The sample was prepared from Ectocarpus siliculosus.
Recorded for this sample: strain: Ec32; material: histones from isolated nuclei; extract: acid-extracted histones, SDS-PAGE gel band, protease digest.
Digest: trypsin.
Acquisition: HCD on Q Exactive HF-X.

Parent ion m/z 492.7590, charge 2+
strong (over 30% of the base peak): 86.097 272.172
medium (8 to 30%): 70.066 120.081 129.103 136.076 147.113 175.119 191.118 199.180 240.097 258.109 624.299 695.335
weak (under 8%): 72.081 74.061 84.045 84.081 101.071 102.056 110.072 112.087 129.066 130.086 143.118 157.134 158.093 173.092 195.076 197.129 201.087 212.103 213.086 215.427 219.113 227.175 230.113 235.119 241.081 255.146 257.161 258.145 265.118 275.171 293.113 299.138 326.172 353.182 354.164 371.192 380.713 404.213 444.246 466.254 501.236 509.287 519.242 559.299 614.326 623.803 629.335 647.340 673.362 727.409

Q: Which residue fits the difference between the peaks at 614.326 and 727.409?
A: That is a gap of 113.083, so it matches leucine or isoleucine (L/I) (residue mass 113.084).

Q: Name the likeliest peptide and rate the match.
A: QEILNDPR
ID confidence: 0.99

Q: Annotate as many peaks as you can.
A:
175.119	y1
272.172	y2
614.326	y5
727.409	y6
258.109	b2
371.192	b3
158.093	y1-NH3
255.146	y2-NH3
240.097	b2-H2O
241.081	b2-NH3
353.182	b3-H2O
354.164	b3-NH3
695.335	b6-H2O
101.071	a1
230.113	a2
199.180	int IL-CO
213.086	int DP
227.175	int IL
70.066	imm P
84.045	imm E-H2O
86.097	imm L/I
102.056	imm E
112.087	imm R-NH3